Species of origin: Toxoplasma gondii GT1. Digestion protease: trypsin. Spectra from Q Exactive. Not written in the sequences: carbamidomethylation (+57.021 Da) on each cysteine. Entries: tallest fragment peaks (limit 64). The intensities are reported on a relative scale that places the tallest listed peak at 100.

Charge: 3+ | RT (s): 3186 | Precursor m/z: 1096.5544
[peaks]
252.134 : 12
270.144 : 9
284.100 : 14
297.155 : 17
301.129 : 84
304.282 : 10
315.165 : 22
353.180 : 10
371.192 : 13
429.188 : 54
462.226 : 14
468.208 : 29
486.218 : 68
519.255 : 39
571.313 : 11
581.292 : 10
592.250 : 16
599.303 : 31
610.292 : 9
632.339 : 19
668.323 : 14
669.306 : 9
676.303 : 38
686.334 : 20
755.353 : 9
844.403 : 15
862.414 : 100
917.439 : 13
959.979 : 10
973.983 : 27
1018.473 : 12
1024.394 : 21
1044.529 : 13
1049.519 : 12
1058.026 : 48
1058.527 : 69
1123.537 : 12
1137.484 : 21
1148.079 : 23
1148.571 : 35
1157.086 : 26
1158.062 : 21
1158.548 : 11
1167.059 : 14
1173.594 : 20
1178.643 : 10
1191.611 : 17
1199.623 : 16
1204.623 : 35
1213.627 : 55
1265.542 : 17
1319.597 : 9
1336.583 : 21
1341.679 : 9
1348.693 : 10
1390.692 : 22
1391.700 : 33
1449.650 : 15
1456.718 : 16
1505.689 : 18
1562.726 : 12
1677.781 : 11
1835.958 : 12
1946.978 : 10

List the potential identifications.
- YHQYSSEELQALIDRLPAPTIPTATDLSSA (prob. 99%)

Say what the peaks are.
[(862.414, "y_9"), (301.129, "b_2"), (1058.527, "y_11-H2O"), (486.218, "PTATD internal"), (1213.627, "b_21²⁺"), (429.188, "b_3"), (1058.026, "b_18²⁺"), (1204.623, "b_21-H2O²⁺"), (1148.571, "b_20-NH3²⁺"), (599.303, "PTATDL internal"), (973.983, "b_16²⁺"), (1157.086, "b_20²⁺"), (1148.079, "b_20-H2O²⁺"), (1024.394, "b_8"), (1336.583, "b_11"), (1137.484, "b_9"), (1173.594, "y_12"), (1265.542, "b_10"), (592.250, "b_4"), (1449.650, "b_12"), (844.403, "y_9-H2O"), (917.439, "b_15²⁺"), (371.192, "ELQ internal"), (1049.519, "b_18-NH3²⁺"), (1562.726, "b_13"), (252.134, "APT-H2O internal"), (1677.781, "b_14"), (1946.978, "b_16"), (1348.693, "y_26²⁺"), (353.180, "ELQ-H2O internal"), (1341.679, "y_14"), (270.144, "APT internal")]

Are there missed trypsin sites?
Yes, 1: after R15.

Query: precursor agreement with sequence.
The computed m/z is 1096.5525; the error is therefore +1.7 ppm.

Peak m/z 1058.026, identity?
m/z 1058.026 is b_18²⁺: the first 18 residues (YHQYSSEELQALIDRLPA), charge 2+.